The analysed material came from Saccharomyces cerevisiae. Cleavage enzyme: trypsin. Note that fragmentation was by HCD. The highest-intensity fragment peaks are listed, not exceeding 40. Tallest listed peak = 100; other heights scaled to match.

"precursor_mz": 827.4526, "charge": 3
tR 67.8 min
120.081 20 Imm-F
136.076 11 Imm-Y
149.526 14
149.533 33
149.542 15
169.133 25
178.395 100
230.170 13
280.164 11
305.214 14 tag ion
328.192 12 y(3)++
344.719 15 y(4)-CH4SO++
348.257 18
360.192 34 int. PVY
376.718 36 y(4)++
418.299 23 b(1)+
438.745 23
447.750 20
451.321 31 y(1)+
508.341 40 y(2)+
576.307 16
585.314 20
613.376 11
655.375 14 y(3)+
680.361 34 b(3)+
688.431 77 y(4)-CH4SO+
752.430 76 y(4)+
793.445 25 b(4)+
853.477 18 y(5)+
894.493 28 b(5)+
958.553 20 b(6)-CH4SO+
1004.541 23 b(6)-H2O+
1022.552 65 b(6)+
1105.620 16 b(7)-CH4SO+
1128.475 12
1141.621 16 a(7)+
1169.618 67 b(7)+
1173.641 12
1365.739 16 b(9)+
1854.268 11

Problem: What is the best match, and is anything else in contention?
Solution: (tmtpro)-LM(ox)DLTQFPVYVTPM(ox)GK(tmtpro), 0.99

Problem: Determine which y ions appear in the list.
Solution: y1, y2, y3, y4 and y5.

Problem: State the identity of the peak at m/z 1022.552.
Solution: At m/z 1022.552: b(6)+, corresponding to the first 6 residues (LMDLTQ), charge 1+.